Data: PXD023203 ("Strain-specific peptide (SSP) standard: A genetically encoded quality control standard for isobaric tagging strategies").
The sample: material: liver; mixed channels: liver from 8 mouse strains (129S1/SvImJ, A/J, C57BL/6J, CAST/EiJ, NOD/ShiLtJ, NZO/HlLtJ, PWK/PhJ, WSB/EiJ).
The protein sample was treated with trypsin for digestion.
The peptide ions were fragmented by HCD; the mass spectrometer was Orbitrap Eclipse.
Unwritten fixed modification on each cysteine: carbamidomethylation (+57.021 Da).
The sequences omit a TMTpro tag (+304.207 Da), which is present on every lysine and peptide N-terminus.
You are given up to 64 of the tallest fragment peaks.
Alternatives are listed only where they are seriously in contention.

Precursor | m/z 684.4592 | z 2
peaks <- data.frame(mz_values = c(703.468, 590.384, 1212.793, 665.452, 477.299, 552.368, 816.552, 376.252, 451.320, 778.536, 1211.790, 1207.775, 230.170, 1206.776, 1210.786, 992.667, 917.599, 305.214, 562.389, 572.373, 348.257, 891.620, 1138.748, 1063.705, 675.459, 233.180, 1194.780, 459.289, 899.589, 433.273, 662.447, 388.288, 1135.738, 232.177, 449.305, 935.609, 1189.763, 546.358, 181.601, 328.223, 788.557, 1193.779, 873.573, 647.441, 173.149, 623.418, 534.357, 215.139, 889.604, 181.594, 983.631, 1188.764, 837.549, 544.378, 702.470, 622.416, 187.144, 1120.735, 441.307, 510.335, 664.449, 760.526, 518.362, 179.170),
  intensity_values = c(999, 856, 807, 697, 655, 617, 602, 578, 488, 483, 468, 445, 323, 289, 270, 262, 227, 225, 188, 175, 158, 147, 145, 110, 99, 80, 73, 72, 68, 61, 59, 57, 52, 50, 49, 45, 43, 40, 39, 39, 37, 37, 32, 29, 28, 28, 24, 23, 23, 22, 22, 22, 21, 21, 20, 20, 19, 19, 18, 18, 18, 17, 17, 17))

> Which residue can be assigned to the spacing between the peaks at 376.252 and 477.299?
Spacing 101.047 -> threonine (T), residue mass 101.048.

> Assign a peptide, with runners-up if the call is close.
1) ATIILTK - high

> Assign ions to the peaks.
m/z 187.144: int. TI-CO
m/z 215.139: int. TI
m/z 305.214: tag ion
m/z 328.223: int. TII
m/z 348.257: a1
m/z 376.252: b1
m/z 441.307: int. TIIL
m/z 449.305: a2
m/z 451.320: y1
m/z 459.289: b2-H2O
m/z 477.299: b2
m/z 534.357: y2-H2O
m/z 552.368: y2
m/z 562.389: a3
m/z 572.373: b3-H2O
m/z 590.384: b3
m/z 647.441: y3-H2O
m/z 665.452: y3
m/z 675.459: precursor-H2O++
m/z 703.468: b4
m/z 760.526: y4-H2O
m/z 778.536: y4
m/z 788.557: a5
m/z 816.552: b5
m/z 889.604: a6
m/z 891.620: y5
m/z 899.589: b6-H2O
m/z 917.599: b6
m/z 992.667: y6

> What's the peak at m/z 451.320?
The ion y1 accounts for m/z 451.320: the last residue (K), charge 1+.